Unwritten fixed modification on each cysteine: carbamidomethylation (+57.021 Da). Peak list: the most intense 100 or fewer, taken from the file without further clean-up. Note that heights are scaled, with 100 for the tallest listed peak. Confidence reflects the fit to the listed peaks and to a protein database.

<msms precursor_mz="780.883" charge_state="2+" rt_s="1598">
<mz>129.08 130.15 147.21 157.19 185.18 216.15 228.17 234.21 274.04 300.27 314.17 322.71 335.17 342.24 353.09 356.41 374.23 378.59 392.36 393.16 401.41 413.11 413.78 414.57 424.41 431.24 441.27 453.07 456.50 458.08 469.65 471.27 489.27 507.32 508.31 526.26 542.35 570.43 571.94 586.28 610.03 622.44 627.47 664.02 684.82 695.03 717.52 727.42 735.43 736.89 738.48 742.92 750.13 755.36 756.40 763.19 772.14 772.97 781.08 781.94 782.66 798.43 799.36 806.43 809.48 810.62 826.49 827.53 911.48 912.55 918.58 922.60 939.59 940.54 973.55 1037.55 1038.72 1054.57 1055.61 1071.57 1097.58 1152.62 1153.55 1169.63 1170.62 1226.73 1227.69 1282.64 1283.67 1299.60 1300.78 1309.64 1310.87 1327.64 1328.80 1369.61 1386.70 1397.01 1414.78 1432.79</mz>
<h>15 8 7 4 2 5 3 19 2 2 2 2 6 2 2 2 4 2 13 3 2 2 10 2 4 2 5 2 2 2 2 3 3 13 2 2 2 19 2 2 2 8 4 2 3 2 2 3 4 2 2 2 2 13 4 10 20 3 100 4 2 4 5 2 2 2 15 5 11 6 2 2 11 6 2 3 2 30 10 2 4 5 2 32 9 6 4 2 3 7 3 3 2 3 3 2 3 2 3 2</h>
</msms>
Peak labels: 129.08 is a1 or y1-H2O | 147.21 is y1 | 216.15 is y2-H2O | 234.21 is y2 | 335.17 is y3 | 342.24 is b3 | 374.23 is y4-H2O | 392.36 is y4 | 413.78 is b8²⁺ | 424.41 is b4-NH3 | 441.27 is b4 | 489.27 is y5-H2O | 507.32 is y5 | 508.31 is y5+i | 542.35 is a5 | 570.43 is b5 | 622.44 is y6 | 627.47 is b6 | 717.52 is y7-H2O | 727.42 is a7 | 735.43 is y7 | 738.48 is b7-NH3 | 755.36 is b7 | 756.40 is b7+i | 772.14 is precursor-H2O²⁺ | 806.43 is y8 | 809.48 is b8-NH3 | 826.49 is b8 | 827.53 is b8+i | 922.60 is b9-NH3 | 939.59 is b9 | 940.54 is b9+i | 973.55 is y10-H2O | 1037.55 is b10-NH3 | 1038.72 is b10-NH3+i | 1054.57 is b10 | 1055.61 is b10+i | 1152.62 is b11-NH3 | 1153.55 is b11-NH3+i | 1169.63 is b11 | 1170.62 is b11+i | 1226.73 is b12 | 1227.69 is b12+i | 1309.64 is b13-H2O | 1327.64 is b13 | 1328.80 is b13+i | 1414.78 is b14
Candidates, best first:
1) RGQVEGQAIDDGTSK: 99%
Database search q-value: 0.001 | Neutral mass: 1559.751 Da | Residues the ladder does not order: R1-Q3

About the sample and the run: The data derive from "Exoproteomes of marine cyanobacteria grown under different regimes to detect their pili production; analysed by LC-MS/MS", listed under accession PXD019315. Source species: Synechococcus sp. Culture supernatants filtered (0.22 µm) and TCA-precipitated; cell pellets in LDS buffer; short SDS-PAGE, in-gel trypsin digestion; nanoLC (Ultimate 3000) Orbitrap Fusion MS/MS; MaxQuant LFQ. Recorded for this sample: strain: WH7803; genotype: wild type; medium: ASW medium. The proteins were cleaved with trypsin. Instrument used: Orbitrap Fusion. Fragmentation used: HCD. Expect fragment mass errors of up to 0.5 m/z.